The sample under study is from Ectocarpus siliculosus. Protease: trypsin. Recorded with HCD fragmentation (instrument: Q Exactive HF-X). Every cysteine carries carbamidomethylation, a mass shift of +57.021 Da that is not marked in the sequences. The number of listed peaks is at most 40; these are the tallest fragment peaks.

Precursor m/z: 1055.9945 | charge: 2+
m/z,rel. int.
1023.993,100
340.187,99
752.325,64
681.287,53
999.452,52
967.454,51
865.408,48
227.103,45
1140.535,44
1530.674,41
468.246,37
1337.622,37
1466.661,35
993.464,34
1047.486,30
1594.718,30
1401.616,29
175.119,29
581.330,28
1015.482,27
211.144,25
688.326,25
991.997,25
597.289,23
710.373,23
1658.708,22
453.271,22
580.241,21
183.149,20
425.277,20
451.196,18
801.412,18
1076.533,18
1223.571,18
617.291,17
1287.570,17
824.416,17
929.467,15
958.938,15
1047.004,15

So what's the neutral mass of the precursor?
Take the m/z, subtract 1.00728, multiply what remains by 2, and you get 2109.974 Da.

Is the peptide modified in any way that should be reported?
Yes, it bears oxidation on M8 and oxidation on M15.

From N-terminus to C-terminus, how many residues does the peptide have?
17 amino acid residues.

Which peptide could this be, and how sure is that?
IPELQENM(ox)FQLATEM(ox)ER, probability 0.99

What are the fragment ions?
y1 175.119; a2 183.149; b2 211.144; internal-PE 227.103; b3 340.187; a4 425.277; y3 451.196; b4 453.271; internal-PELQ 468.246; y4 580.241; b5 581.330; internal-PELQE 597.289; y5-CH4SO 617.291; y5 681.287; y6-CH4SO 688.326; b6 710.373; y6 752.325; y7-CH4SO 801.412; b7 824.416; y7 865.408; y8-CH4SO 929.467; y16-CH4SO++ 967.454; y8 993.464; y16++ 999.452; precursor-CH4SO++ 1023.993; precursor-NH3++ 1047.486; y9-CH4SO 1076.533; y9 1140.535; y10-CH4SO 1223.571; y10 1287.570; y11-CH4SO 1337.622; y11 1401.616; y12-CH4SO 1466.661; y13-CH4SO 1594.718; y13 1658.708

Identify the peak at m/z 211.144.
m/z 211.144 = b2; the first 2 residues (IP), charge 1+.

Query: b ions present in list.
b2, b3, b4, b5, b6 and b7.

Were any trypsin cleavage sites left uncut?
No missed sites.